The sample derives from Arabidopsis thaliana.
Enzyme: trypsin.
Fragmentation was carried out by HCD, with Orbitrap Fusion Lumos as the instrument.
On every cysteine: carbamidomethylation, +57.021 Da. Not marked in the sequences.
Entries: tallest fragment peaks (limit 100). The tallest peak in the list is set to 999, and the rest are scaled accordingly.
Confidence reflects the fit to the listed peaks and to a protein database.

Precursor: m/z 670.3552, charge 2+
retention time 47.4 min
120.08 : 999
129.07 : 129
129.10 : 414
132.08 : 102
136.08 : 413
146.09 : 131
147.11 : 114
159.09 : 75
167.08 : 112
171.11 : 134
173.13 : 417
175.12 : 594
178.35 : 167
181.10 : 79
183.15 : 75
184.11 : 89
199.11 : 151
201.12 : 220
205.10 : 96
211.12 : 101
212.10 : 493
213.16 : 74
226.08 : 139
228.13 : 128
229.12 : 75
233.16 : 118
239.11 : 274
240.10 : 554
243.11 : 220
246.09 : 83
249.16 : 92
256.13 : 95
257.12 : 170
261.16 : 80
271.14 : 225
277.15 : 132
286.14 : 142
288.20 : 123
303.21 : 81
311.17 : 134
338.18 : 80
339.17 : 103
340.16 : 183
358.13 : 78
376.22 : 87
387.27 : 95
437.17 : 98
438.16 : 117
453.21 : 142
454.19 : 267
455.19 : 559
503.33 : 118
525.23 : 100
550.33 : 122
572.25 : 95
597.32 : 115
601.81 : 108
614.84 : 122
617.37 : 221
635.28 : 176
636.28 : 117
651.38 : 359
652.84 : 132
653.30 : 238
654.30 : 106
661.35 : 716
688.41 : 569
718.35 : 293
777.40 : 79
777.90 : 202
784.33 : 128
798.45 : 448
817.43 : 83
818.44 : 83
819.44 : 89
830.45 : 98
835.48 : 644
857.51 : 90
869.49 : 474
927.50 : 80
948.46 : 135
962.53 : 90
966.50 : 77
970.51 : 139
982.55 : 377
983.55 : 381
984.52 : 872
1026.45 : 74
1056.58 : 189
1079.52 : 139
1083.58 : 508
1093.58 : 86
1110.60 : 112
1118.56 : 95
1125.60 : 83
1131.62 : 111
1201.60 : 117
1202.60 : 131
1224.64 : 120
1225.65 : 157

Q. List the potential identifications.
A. QQVDAFTYVLR
ID confidence: 99%

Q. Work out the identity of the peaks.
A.
mz,ion
120.08,imm(F)
984.52,y8
661.35,prec-H2O 2+
175.12,y1
240.10,b2-NH3
1083.58,y9
869.49,y7
798.45,y6
136.08,imm(Y)
651.38,y5
239.11,b2-H2O
454.19,b4-NH3
257.12,b2
286.14,internal VDA
453.21,b4-H2O
288.20,y2
550.33,y4
597.32,y10-H2O 2+
339.17,b3-NH3
525.23,b5-NH3
387.27,y3
376.22,internal YVL
338.18,b3-H2O
966.50,y8-H2O

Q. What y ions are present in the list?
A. y1, y2, y3, y4, y5, y6, y7, y8 and y9.